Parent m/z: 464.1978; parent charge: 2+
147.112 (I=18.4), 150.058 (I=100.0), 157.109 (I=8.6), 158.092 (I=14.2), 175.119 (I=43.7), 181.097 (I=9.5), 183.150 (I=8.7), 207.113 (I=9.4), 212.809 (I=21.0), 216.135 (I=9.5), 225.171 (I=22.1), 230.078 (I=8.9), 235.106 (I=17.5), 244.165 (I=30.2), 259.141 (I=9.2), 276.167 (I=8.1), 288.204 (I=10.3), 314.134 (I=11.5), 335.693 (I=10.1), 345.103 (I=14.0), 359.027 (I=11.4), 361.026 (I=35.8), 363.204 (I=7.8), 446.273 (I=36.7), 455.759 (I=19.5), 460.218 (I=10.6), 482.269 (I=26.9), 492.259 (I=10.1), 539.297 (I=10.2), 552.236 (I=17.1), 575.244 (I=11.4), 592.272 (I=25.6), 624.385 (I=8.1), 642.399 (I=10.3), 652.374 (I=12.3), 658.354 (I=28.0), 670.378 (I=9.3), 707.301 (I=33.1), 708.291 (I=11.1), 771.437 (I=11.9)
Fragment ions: 150.06 is y1 +M | 216.14 is b2 +KS | 363.20 is b3 +F | 592.27 is b5 +ND | 707.30 is b6 +D | 460.22 is b4-17 | 575.24 is b5-17 | 345.10 is internal-NDD
Likeliest peptide: KSFNDDAM
Match confidence: 98%
Formula: C38H58N10O15S
Error: +0.7 ppm
Share of listed intensity explained: 29%
Bond coverage: 5 of 7
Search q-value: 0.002
Source protein: Methylcrotonoyl-CoA carboxylase subunit alpha, mitochondrial (MCCC1, Q96RQ3)
Residues: 237-244
Taxon: Homo sapiens
Measured neutral mass: 926.381 Da
Specificity: one end was not made by the enzyme

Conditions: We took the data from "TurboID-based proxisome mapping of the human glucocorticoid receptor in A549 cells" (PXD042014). The biological source of the sample is Homo sapiens. Conditions of this sample: strain: A549; material: cells; extract: streptavidin pull-down of biotinylated proteins. Proteolysis was carried out with trypsin. Instrument: Q Exactive HF; fragmentation: HCD.